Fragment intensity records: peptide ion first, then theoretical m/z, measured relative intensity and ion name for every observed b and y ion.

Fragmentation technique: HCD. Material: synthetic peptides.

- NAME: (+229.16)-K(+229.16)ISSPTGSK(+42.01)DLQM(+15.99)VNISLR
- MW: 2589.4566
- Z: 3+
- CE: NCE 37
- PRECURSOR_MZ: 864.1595
- 175.119 Th / 49 "y1"
- 288.203 Th / 13 "y2"
- 294.218 Th / 12 "b1²⁺"
- 350.760 Th / 11 "b2²⁺"
- 375.235 Th / 28 "y3"
- 394.276 Th / 32 "b3²⁺"
- 437.792 Th / 49 "b4²⁺"
- 488.319 Th / 12 "y4"
- 536.842 Th / 27 "b6²⁺"
- 565.353 Th / 19 "b7²⁺"
- 587.428 Th / 36 "b1"
- 602.362 Th / 39 "y5"
- 608.869 Th / 17 "b8²⁺"
- 693.922 Th / 12 "b9²⁺"
- 700.512 Th / 14 "b2"
- 701.430 Th / 26 "y6"
- 751.435 Th / 100 "b10²⁺"
- 787.544 Th / 19 "b3"
- 807.977 Th / 18 "b11²⁺"
- 848.466 Th / 6 "y7"
- 872.006 Th / 12 "b12²⁺"
- 874.576 Th / 25 "b4"
- 976.524 Th / 6 "y8"
- 1216.730 Th / 7 "b8"

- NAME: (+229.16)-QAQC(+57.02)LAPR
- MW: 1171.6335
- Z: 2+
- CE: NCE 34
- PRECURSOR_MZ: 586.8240
- 175.119 Th / 47 "y1"
- 272.172 Th / 31 "y2"
- 343.209 Th / 19 "y3"
- 358.229 Th / 56 "b1"
- 429.266 Th / 20 "b2"
- 557.324 Th / 27 "b3"
- 717.355 Th / 43 "b4"
- 744.382 Th / 17 "y6"
- 815.419 Th / 64 "y7"
- 830.439 Th / 48 "b5"
- 901.476 Th / 100 "b6"

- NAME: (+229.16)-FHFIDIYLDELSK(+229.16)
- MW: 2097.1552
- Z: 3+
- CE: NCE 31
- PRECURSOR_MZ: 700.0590
- 331.187 Th / 9 "b3²⁺"
- 376.276 Th / 18 "y1"
- 387.729 Th / 6 "b4²⁺"
- 445.242 Th / 100 "b5²⁺"
- 463.308 Th / 57 "y2"
- 501.784 Th / 56 "b6²⁺"
- 514.298 Th / 8 "b2"
- 576.392 Th / 25 "y3"
- 583.316 Th / 27 "b7²⁺"
- 639.858 Th / 5 "b8²⁺"
- 661.366 Th / 7 "b3"
- 697.371 Th / 38 "b9²⁺"
- 705.434 Th / 17 "y4"
- 761.893 Th / 10 "b10²⁺"
- 774.450 Th / 6 "b4"
- 820.461 Th / 37 "y5"
- 889.477 Th / 18 "b5"
- 933.545 Th / 16 "y6"
- 1002.561 Th / 14 "b6"
- 1096.609 Th / 7 "y7"
- 1165.624 Th / 10 "b7"
- 1278.708 Th / 1 "b8"
- 1324.720 Th / 1 "y9"
- 1393.735 Th / 2 "b9"

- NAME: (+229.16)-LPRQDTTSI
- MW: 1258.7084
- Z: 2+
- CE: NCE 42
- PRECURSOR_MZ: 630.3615
- 132.102 Th / 13 "y1"
- 219.134 Th / 25 "y2"
- 320.182 Th / 2 "y3"
- 343.254 Th / 82 "b1"
- 362.737 Th / 6 "b4²⁺"
- 420.250 Th / 100 "b5²⁺"
- 440.307 Th / 3 "b2"
- 470.774 Th / 7 "b6²⁺"
- 521.298 Th / 7 "b7²⁺"
- 564.814 Th / 9 "b8²⁺"
- 596.408 Th / 5 "b3"
- 664.315 Th / 2 "y6"
- 839.494 Th / 4 "b5"
- 917.469 Th / 19 "y8"
- 940.541 Th / 1 "b6"

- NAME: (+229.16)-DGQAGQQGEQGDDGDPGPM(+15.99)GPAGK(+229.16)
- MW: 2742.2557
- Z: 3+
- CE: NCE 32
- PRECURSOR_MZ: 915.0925
- 301.197 Th / 1 "y4²⁺"
- 345.197 Th / 2 "b1"
- 376.276 Th / 2 "y1"
- 403.226 Th / 1 "y6²⁺"
- 433.297 Th / 9 "y2"
- 451.752 Th / 21 "y7²⁺"
- 480.263 Th / 5 "y8²⁺"
- 504.334 Th / 2 "y3"
- 528.789 Th / 100 "y9²⁺"
- 530.277 Th / 5 "b3"
- 586.303 Th / 2 "y10²⁺"
- 601.314 Th / 3 "b4"
- 601.387 Th / 13 "y4"
- 658.409 Th / 17 "y5"
- 786.394 Th / 7 "b6"
- 805.444 Th / 1 "y6"
- 902.497 Th / 5 "y7"
- 914.453 Th / 9 "b7"
- 959.518 Th / 2 "y8"
- 971.474 Th / 2 "b8"
- 1056.571 Th / 9 "y9"
- 1100.517 Th / 5 "b9"
- 1228.576 Th / 4 "b10"
- 1400.624 Th / 1 "b12"
- 1515.651 Th / 2 "b13"
- 1687.699 Th / 7 "b15"

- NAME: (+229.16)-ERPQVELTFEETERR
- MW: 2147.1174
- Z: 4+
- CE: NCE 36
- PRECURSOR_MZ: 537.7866
- 166.114 Th / 84 "y2²⁺"
- 175.119 Th / 47 "y1"
- 230.635 Th / 2 "y3²⁺"
- 258.161 Th / 21 "b2²⁺"
- 281.159 Th / 47 "y4²⁺"
- 306.687 Th / 3 "b3²⁺"
- 331.220 Th / 13 "y2"
- 345.680 Th / 50 "y5²⁺"
- 359.213 Th / 7 "b1"
- 370.716 Th / 3 "b4²⁺"
- 410.201 Th / 7 "y6²⁺"
- 420.250 Th / 4 "b5²⁺"
- 460.263 Th / 2 "y3"
- 483.736 Th / 15 "y7²⁺"
- 484.772 Th / 62 "b6²⁺"
- 515.314 Th / 4 "b2"
- 534.259 Th / 33 "y8²⁺"
- 541.314 Th / 62 "b7²⁺"
- 545.278 Th / 13 "y13³⁺"
- 561.310 Th / 8 "y4"
- 590.801 Th / 40 "y9²⁺"
- 591.838 Th / 100 "b8²⁺"
- 597.311 Th / 7 "y14³⁺"
- 612.367 Th / 12 "b3"
- 655.323 Th / 59 "y10²⁺"
- 658.676 Th / 26 "b14³⁺"
- 690.353 Th / 7 "y5"
- 704.857 Th / 30 "y11²⁺"
- 729.893 Th / 60 "b10²⁺"
- 768.886 Th / 8 "y12²⁺"
- 794.414 Th / 28 "b11²⁺"
- 817.413 Th / 29 "y13²⁺"
- 844.938 Th / 3 "b12²⁺"
- 909.460 Th / 15 "b13²⁺"
- 968.536 Th / 8 "b6"
- 1182.668 Th / 8 "b8"